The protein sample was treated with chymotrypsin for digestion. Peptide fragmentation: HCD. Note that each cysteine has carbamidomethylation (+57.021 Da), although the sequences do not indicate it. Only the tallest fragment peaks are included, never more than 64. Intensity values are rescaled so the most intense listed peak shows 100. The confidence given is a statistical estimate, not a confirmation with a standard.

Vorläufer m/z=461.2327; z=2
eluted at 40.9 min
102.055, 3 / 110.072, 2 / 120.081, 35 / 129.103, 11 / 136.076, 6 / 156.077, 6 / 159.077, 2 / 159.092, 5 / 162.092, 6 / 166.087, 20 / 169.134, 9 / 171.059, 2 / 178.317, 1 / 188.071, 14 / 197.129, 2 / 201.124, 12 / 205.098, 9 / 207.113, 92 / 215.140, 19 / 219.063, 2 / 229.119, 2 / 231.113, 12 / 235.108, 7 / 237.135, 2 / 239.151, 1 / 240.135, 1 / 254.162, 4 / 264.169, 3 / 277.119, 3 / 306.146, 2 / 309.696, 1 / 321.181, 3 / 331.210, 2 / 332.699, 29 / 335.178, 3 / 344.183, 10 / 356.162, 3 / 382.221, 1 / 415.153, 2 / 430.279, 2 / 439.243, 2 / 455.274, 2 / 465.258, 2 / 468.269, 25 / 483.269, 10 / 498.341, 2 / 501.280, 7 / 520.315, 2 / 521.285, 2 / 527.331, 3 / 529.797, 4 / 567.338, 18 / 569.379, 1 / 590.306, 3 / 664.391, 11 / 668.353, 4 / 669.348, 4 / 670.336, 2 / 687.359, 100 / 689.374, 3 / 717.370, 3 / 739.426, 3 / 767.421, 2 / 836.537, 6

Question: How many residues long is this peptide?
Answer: Peptide length = 8 residues.

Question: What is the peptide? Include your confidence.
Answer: SFPRAGTW
Match confidence: fairly confident, 95%
Other contenders: -

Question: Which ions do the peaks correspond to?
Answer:
- y1, 205.098
- y2, 306.146
- y5, 590.306
- y6, 687.359
- y6 2+, 344.183
- b2, 235.108
- b7, 717.370
- y6-H2O, 669.348
- y6-NH3, 670.336
- y6-H2O 2+, 335.178
- a2, 207.113
- a7, 689.374
- internal GT, 159.077
- internal PR, 254.162
- internal PRAG, 382.221
- internal PRAGT, 483.269
- immonium F, 120.081
- immonium W, 159.092

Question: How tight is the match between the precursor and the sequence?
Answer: The error is +0.4 ppm relative to the theoretical m/z of 461.2325.

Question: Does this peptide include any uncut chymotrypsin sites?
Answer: Missed sites: 0.

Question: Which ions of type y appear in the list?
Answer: y1, y2, y5 and y6.

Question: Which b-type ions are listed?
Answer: b2 and b7.